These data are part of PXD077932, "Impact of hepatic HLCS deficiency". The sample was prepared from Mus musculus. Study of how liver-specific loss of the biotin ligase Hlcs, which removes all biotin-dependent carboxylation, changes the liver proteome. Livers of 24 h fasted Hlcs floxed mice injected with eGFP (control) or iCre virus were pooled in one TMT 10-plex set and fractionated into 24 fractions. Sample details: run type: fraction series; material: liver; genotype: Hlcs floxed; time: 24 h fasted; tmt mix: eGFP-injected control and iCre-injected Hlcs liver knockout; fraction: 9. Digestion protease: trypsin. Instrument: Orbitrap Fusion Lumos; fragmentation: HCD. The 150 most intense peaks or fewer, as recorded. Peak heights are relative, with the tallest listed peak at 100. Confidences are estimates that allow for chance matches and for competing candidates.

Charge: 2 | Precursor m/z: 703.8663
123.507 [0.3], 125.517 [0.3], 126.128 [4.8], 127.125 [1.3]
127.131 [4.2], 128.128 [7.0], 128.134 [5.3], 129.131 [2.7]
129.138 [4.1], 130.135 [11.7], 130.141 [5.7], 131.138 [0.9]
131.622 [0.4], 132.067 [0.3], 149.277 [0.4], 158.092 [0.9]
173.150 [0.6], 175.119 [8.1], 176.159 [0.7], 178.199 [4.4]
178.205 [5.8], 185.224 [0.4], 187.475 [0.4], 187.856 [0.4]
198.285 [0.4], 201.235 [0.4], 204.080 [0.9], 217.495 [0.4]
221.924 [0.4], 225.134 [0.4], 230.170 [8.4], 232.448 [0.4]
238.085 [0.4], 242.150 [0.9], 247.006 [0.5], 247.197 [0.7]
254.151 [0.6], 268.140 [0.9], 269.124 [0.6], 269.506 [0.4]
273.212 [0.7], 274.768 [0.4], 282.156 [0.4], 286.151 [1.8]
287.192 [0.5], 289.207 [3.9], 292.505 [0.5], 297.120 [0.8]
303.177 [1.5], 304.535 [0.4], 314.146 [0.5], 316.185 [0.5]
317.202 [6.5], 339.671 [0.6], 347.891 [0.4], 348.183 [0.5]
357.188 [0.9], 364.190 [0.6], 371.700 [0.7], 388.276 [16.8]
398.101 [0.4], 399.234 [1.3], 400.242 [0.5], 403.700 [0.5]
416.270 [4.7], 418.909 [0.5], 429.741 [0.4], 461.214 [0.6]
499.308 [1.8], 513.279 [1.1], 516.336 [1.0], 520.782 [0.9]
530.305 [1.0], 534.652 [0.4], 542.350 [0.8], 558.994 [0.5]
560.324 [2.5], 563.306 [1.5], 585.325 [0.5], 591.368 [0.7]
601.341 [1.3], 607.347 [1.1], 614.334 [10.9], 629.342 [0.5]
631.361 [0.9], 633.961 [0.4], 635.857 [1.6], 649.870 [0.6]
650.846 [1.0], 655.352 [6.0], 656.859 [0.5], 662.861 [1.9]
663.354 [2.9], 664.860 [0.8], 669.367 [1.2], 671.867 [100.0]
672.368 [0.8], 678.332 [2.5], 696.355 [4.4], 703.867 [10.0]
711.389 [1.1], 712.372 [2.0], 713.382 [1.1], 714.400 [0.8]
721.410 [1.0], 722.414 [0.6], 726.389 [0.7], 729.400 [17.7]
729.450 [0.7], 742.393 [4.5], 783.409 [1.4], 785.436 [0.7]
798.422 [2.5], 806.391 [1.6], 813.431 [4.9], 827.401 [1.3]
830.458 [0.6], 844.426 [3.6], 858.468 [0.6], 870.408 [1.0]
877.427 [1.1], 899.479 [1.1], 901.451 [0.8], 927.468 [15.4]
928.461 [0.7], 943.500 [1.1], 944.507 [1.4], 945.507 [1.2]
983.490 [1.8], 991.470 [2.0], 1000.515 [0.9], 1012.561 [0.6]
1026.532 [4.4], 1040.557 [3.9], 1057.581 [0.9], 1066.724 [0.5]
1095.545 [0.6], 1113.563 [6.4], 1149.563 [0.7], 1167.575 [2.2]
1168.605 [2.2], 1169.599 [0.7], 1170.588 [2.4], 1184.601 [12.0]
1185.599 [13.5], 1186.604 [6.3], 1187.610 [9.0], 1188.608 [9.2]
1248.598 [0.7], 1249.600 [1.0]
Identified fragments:
126.128 reporter ion
127.125 reporter ion
127.131 reporter ion
128.128 reporter ion
128.134 reporter ion
129.131 reporter ion
129.138 reporter ion
130.135 reporter ion
130.141 reporter ion
131.138 reporter ion
158.092 y1-NH3
175.119 y1
230.170 intact tag
286.151 y2-NH3
289.207 a1
303.177 y2
314.146 int QAN
317.202 b1
388.276 a2
399.234 y3-NH3
400.242 y3-NH3 isotope
416.270 b2
499.308 b3-CH4SO
513.279 y4-NH3
530.305 y4
563.306 b3
601.341 y5
614.334 b4-CH4SO
671.867 p-CH4SO^2+
672.368 p-CH4SO^2+ isotope
678.332 b4
703.867 p^2+
712.372 y6-NH3
713.382 y6-NH3 isotope
729.400 y6
742.393 b5-CH4SO
806.391 b5
813.431 b6-CH4SO
827.401 y7-NH3
844.426 y7
877.427 b6
927.468 y8-CH4SO
991.470 b7
1026.532 y9-CH4SO
1040.557 b8-CH4SO
Potential peptides:
- (+229.16)-SVM(+15.99)DQANLQR | 99%
PTMs: a TMT 6/10/11-plex tag on the N-terminus and oxidation on M3 | Formula: C54[13C]4H100N17[15N]O20S | Matched intensity: 66% | Cleavages seen: 9 of 9 | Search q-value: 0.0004 | Protein: Heat shock 70 kDa protein 4L (Hspa4l, P48722) | Residues: 323-332 | Protein's organism: Mus musculus | Order not fixed by the main ion series: none